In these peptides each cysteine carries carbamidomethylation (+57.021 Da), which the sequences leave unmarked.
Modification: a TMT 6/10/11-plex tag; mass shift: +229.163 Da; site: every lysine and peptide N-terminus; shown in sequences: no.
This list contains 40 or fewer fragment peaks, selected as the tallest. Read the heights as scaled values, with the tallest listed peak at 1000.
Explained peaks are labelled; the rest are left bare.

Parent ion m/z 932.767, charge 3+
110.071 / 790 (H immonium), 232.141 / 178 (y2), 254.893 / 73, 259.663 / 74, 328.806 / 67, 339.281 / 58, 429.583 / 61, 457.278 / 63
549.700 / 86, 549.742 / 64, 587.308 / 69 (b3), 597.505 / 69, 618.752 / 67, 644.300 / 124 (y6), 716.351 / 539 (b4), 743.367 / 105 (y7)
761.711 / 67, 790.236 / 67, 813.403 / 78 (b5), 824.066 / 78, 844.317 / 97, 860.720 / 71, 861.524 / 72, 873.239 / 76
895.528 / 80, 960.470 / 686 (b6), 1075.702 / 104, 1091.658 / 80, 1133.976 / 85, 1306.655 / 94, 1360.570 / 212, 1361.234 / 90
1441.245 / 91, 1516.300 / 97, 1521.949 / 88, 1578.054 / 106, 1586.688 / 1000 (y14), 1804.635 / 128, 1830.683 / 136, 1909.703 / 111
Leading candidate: MPEEPFHIPETEEEEVPEADGR
Estimated confidence: good, 90%
PTMs: only the fixed ones
Theoretical neutral mass: 2795.2799 Da
Cleavages seen: 8 of 21
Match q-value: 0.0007
Protein: RING-type E3 ubiquitin transferase (MGAL_10B063918, A0A8B6CCB1)
Residues: 689-710
Precursor neutral mass: 2795.279 Da
Residues the ladder does not order: M1-E3, H7-I8, P9-E15, P17-D20, G21-R22

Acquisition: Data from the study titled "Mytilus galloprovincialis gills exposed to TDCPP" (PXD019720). The sample is from Mytilus galloprovincialis. Sample conditions: run type: fraction series; material: gills; mixed conditions: control, solvent control (acetone) and TDCPP 10 µg/L at 7 and 28 days; extract: high pH reversed-phase peptide fraction; fraction: fraction 1. Digestion: trypsin. Tandem mass spectra were obtained on LTQ Orbitrap Elite.